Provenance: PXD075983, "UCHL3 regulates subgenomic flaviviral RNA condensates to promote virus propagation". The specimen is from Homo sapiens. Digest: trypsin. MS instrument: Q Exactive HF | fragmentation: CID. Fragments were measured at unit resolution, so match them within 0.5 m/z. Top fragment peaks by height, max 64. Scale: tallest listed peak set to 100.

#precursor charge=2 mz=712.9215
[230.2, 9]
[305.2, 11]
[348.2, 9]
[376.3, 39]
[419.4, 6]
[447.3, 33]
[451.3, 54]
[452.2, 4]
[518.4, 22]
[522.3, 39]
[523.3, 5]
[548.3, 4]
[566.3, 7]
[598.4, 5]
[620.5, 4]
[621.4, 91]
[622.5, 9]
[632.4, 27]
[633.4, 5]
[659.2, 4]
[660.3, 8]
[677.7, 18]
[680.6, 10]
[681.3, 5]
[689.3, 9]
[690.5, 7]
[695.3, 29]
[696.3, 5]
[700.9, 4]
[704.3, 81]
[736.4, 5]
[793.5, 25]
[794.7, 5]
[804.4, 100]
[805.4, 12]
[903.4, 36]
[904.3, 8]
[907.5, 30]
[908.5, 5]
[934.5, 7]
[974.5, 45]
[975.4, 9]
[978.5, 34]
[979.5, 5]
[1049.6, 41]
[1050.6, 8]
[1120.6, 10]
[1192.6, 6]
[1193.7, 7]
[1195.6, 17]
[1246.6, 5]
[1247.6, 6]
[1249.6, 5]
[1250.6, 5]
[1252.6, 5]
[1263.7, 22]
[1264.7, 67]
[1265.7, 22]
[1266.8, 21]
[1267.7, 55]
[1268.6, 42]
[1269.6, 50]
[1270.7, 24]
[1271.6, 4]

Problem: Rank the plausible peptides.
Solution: [TMTpro]-AAANGDVAK[TMTpro] 99%

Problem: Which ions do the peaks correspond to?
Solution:
a1: 348.2
b1: 376.3
a2: 419.4
b2: 447.3
y1: 451.3
y1 iso1: 452.2
b3: 518.4
y2: 522.3
y2 iso1: 523.3
y3: 621.4
y3 iso1: 622.5
b4: 632.4
b4 iso1: 633.4
b5: 689.3
precursor-H2O^2: 704.3
y4: 736.4
y5: 793.5
y5 iso1: 794.7
b6: 804.4
b6 iso1: 805.4
b7: 903.4
b7 iso1: 904.3
y6: 907.5
y6 iso1: 908.5
b8: 974.5
b8 iso1: 975.4
y7: 978.5
y7 iso1: 979.5
y8: 1049.6
y8 iso1: 1050.6

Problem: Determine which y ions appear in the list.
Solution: y1, y2, y3, y4, y5, y6, y7 and y8.

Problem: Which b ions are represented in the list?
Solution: b1, b2, b3, b4, b5, b6, b7 and b8.

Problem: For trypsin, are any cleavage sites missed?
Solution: No.